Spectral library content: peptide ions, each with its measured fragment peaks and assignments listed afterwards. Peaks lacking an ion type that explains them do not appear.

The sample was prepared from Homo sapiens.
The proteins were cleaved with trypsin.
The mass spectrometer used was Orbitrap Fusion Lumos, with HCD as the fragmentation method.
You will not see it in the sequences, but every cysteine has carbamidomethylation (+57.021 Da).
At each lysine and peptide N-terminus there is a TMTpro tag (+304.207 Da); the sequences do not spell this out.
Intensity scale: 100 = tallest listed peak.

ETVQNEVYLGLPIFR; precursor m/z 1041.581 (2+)
• 120.081 → 17 "immonium F"
• 136.075 → 20 "immonium Y"
• 175.118 → 33 "y1"
• 305.161 → 26 "y2-NH3"
• 305.214 → 38 "whole tag"
• 406.262 → 27 "a1"
• 434.256 → 100 "b1"
• 515.297 → 44 "y4-NH3"
• 532.324 → 47 "y4"
• 535.304 → 69 "b2"
• 616.364 → 18 "b3-H2O"
• 634.372 → 63 "b3"
• 702.432 → 15 "y6"
• 762.430 → 61 "b4"
• 815.508 → 20 "y7"
• 978.575 → 25 "y8"
• 1005.516 → 42 "b6"
• 1033.075 → 54 "precursor-NH3++"
• 1033.569 → 98 "precursor-NH3++ M+1"
• 1076.587 → 16 "a7"
• 1077.649 → 17 "y9"
• 1104.582 → 42 "b7"
• 1320.727 → 34 "y11"
• 1448.781 → 33 "y12"
Chance of being right: 99%

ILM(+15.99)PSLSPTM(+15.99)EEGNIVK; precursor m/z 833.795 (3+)
• 157.097 → 3 "internal PS-CO"
• 167.081 → 3 "internal PS-H2O"
• 185.092 → 3 "internal PS"
• 277.085 → 4 "internal M(+15.99)E"
• 305.214 → 7 "whole tag"
• 328.132 → 5 "internal PTM(+15.99)-H2O"
• 346.143 → 5 "internal PTM(+15.99)"
• 385.208 → 5 "internal PSLS"
• 390.303 → 7 "a1"
• 406.127 → 3 "internal M(+15.99)EE"
• 418.298 → 26 "b1"
• 451.320 → 66 "y1"
• 475.185 → 10 "internal PTM(+15.99)E"
• 531.382 → 33 "b2"
• 550.388 → 100 "y2"
• 604.228 → 8 "internal PTM(+15.99)EE"
• 614.419 → 16 "b3-CH4SO"
• 661.250 → 3 "internal PTM(+15.99)EEG"
• 663.472 → 21 "y3"
• 678.417 → 61 "b3"
• 687.382 → 3 "y10-CH4SO++"
• 719.382 → 5 "y10++"
• 777.515 → 10 "y4"
• 798.504 → 4 "b5-CH4SO"
• 817.510 → 4 "y5-NH3"
• 844.492 → 5 "b5-H2O"
• 862.502 → 11 "b5"
• 911.588 → 6 "b6-CH4SO"
• 945.569 → 3 "y6-H2O"
• 947.590 → 6 "a6"
• 957.575 → 7 "b6-H2O"
• 963.579 → 9 "y6"
• 975.586 → 24 "b6"
• 998.620 → 15 "b7-CH4SO"
• 1034.623 → 5 "a7"
• 1044.607 → 10 "b7-H2O"
• 1062.618 → 46 "b7"
• 1075.600 → 3 "y7-NH3"
• 1092.620 → 6 "y7"
• 1260.717 → 3 "b9"
• 1373.758 → 3 "y10-CH4SO"
• 1437.756 → 4 "y10"
Chance of being right: 99%

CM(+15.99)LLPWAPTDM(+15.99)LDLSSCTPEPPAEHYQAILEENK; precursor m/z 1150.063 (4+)
• 256.144 → 9 "internal PW-CO"
• 284.139 → 10 "internal PW"
• 305.214 → 4 "whole tag"
• 314.134 → 4 "internal PTD"
• 355.176 → 10 "internal PWA"
• 395.192 → 5 "internal EPPA"
• 451.320 → 11 "y1"
• 461.169 → 9 "internal PTDM(+15.99)"
• 465.245 → 9 "b1"
• 565.362 → 11 "y2"
• 574.254 → 4 "internal PTDM(+15.99)L"
• 612.280 → 12 "b2"
• 661.366 → 9 "b3-CH4SO"
• 689.280 → 19 "internal PTDM(+15.99)LD"
• 694.405 → 12 "y3"
• 697.369 → 5 "a3"
• 725.364 → 28 "b3"
• 774.449 → 24 "b4-CH4SO"
• 774.920 → 4 "y10++"
• 810.452 → 8 "a4"
• 823.447 → 13 "y4"
• 838.448 → 100 "b4"
• 936.530 → 13 "y5"
• 963.005 → 3 "y14-H2O++"
• 963.505 → 6 "y14-NH3++"
• 972.012 → 50 "y14++"
• 1028.026 → 3 "y15-NH3++"
• 1049.615 → 6 "y6"
• 1057.582 → 4 "b6-CH4SO"
• 1085.060 → 17 "y16++"
• 1093.584 → 5 "a6"
• 1120.651 → 5 "y7"
• 1121.578 → 17 "b6"
• 1128.615 → 6 "b7-CH4SO"
• 1129.618 → 7 "b7-CH4SO M+1"
• 1135.582 → 4 "y17++"
• 1136.086 → 9 "y17++ M+1"
• 1192.615 → 32 "b7"
• 1248.709 → 4 "y8"
• 1259.114 → 4 "y19++"
• 1259.617 → 8 "y19++ M+1"
• 1302.630 → 5 "y20++"
• 1303.131 → 11 "y20++ M+1"
• 1411.768 → 5 "y9"
• 1548.828 → 3 "y10"
Chance of being right: 99%